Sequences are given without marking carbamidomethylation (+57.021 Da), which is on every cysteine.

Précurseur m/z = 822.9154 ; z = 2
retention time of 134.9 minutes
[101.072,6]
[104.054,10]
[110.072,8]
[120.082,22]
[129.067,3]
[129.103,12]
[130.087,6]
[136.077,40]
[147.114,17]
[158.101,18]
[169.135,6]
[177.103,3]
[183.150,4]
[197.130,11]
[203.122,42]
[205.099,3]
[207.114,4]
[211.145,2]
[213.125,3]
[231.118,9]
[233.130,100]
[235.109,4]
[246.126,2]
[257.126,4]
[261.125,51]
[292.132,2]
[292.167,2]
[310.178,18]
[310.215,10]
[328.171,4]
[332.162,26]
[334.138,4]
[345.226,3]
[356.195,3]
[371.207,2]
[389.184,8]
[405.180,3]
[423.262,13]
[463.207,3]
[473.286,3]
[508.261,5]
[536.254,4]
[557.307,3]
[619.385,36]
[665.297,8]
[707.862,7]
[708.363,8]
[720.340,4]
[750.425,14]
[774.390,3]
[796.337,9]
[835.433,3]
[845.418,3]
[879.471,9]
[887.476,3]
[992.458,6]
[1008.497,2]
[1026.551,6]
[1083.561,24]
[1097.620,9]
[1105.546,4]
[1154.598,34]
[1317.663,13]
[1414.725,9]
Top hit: MVPYAGFEMPVLYK, 0.99
Modifications: none
Calculated monoisotopic mass: 1643.8092 Da
Precursor mass error: +4.3 ppm
Share of listed intensity explained: 84%
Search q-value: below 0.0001
Source protein: Aminomethyltransferase (GCV1, A0A1D8PPW9)
Protein positions: 32-45
Taxon: Candida albicans
Precursor neutral mass: 1643.816 Da
Order taken from the database: M1-V2, G6-F7, P10-V11
Peak assignments: 101.072 = int AG-CO, 104.054 = imm(M), 120.082 = imm(F), 129.067 = int AG, 129.103 = y_1-H2O, 130.087 = y_1-NH3, 136.077 = imm(Y), 147.114 = y_1, 169.135 = int VP-CO, 177.103 = int GF-CO, 197.130 = int VP, 203.122 = a_2, 205.099 = int GF, 207.114 = int YA-CO, 231.118 = b_2, 233.130 = int PY-CO, 235.109 = int YA, 261.125 = int PY, 292.132 = int YAG, 292.167 = y_2-H2O, 310.178 = y_2, 310.215 = int PVL, 328.171 = b_3, 332.162 = int PYA, 389.184 = int PYAG, 405.180 = int AGFE, 423.262 = y_3, 536.254 = int PYAGF, 619.385 = y_5, 665.297 = int PYAGFE, 707.862 = y_12^2, 708.363 = y_12^2 isotope, 750.425 = y_6, 879.471 = y_7, 1083.561 = y_9, 1154.598 = y_10, 1317.663 = y_11, 1414.725 = y_12

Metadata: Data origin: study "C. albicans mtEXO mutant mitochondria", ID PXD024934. Source species: Candida albicans. Sample conditions: material: isolated mitochondria; extract: FASP trypsin digest. The peptides result from digestion with trypsin. The instrument was LTQ Orbitrap Elite, and the fragmentation method was HCD.